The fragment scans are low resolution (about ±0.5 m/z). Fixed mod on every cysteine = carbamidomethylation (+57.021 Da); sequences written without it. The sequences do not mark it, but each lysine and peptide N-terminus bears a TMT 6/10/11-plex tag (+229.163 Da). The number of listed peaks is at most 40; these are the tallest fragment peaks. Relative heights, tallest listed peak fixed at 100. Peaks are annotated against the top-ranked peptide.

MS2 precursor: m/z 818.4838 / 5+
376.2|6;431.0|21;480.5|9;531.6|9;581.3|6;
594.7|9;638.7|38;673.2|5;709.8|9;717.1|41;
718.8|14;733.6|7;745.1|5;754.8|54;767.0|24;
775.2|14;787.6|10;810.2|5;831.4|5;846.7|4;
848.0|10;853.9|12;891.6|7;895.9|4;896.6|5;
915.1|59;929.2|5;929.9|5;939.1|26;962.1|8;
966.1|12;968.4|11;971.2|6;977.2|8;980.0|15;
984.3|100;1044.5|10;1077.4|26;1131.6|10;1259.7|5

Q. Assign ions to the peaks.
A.
ion	m/z
y_1 +K	376.2
y_2 +K	733.6
y_3 +L	846.7
y_4++ +L	480.5
y_6++ +VE	594.7
y_14+++	767.0
y_15+++ +E	810.2
y_19+++	977.2
b_4++	431.0
b_6++ +SN	531.6
b_8++ +VD	638.7
b_9++ +C	718.8
b_10++ +I	775.2
b_11++ +I	831.4
b_12++ +E	895.9
b_13+++ +K	717.1
b_14++ +L	1131.6
b_14+++	754.8
b_17+++ +PAE	853.9
b_6-NH3	1044.5
y_13-H2O++ or b_20-H2O+++	962.1

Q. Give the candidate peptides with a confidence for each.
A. ASKDSNVDCIIEKLPAEITEVELLKK
Assignment confidence: 99%

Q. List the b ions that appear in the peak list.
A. b4, b6, b8, b9, b10, b11, b12, b13, b14 and b17.

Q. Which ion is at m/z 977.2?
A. m/z 977.2 is due to y_19+++, that is, the last 19 residues (DCIIEKLPAEITEVELLKK), charge 3+.

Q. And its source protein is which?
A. C-1-tetrahydrofolate synthase, mitochondrial (MIS1, P09440), residues 90 to 115.

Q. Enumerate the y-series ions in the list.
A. y1, y2, y3, y4, y6, y14, y15 and y19.